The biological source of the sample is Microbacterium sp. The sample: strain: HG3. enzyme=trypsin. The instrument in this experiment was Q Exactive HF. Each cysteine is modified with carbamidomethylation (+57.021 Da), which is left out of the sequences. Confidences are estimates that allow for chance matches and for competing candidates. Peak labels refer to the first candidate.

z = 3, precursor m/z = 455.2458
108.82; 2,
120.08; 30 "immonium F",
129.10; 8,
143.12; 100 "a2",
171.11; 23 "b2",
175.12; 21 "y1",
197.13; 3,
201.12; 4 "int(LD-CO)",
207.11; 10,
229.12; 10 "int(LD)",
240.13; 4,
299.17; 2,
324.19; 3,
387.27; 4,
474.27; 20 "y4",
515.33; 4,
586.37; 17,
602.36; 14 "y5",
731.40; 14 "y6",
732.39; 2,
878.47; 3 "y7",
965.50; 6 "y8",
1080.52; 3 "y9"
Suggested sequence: GLLDSFEKGLER
Confidence: 99%
Modified residues: none | Molecular formula: C60H98N16O20 | Precursor mass error: +0.9 ppm | Share of listed intensity explained: 81% | Bonds covered: 8 of 11 | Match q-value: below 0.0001 | Neutral mass: 1362.716 Da | Residues whose order the peaks leave open: G1-L2, G9-E11